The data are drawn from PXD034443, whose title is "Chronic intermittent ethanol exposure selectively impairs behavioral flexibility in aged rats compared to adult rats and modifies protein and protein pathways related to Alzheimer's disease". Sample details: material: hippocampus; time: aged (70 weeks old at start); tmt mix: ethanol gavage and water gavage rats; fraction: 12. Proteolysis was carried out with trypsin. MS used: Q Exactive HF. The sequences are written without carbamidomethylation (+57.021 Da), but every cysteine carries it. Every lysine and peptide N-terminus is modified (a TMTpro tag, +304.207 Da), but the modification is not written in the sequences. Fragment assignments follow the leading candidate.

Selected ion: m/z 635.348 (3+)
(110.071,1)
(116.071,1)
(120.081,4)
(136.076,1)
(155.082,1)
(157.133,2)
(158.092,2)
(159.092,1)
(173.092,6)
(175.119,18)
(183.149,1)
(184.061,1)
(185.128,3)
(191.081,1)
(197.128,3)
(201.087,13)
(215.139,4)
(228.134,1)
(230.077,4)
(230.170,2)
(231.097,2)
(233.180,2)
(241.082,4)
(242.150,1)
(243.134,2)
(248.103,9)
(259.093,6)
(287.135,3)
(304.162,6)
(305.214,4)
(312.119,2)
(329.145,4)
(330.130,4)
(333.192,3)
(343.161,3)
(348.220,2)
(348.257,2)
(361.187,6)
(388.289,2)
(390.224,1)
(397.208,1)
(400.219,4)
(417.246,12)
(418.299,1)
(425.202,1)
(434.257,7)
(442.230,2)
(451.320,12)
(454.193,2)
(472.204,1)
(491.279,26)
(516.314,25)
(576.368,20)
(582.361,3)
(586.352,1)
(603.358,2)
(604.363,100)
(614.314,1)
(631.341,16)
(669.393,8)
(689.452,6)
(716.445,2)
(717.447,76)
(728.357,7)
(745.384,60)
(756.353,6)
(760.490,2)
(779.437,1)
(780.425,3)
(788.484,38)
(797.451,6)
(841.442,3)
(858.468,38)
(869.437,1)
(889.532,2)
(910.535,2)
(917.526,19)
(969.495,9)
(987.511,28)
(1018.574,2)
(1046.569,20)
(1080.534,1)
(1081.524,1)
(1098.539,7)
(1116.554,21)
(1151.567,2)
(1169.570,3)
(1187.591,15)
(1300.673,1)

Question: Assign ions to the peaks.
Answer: internal LA-CO 157.133, y1-NH3+ 158.092, internal AE-CO 173.092, y1+ 175.119, internal LA 185.128, internal AE 201.087, internal EI-CO 215.139, internal IN 228.134, internal ND 230.077, internal EE-CO 231.097, internal EE-H2O 241.082, internal EI 243.134, internal EE 259.093, y2-NH3+ 287.135, y2+ 304.162, whole tag 305.214, internal AEE-H2O 312.119, internal NDV 329.145, internal AEE 330.130, internal IND 343.161, y3-NH3+ 400.219, y3+ 417.246, b1+ 434.257, internal INDV 442.230, internal EIND 472.204, b2+ 491.279, y4+ 516.314, a3+ 576.368, b3-H2O+ 586.352, b3+ 604.363, y5-NH3+ 614.314, y5+ 631.341, a4+ 689.452, b4+ 717.447, y6-NH3+ 728.357, y6+ 745.384, a5+ 760.490, b5+ 788.484, y7-NH3+ 841.442, y7+ 858.468, a6+ 889.532, b6+ 917.526, y8-H2O+ 969.495, y8+ 987.511, a7+ 1018.574, b7+ 1046.569, y9-H2O+ 1098.539, y9+ 1116.554, y10-H2O+ 1169.570, y10+ 1187.591, y11+ 1300.673

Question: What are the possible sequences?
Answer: EGLLAEEINDVLER (almost certain, 99%)

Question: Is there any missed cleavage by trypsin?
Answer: No site was missed.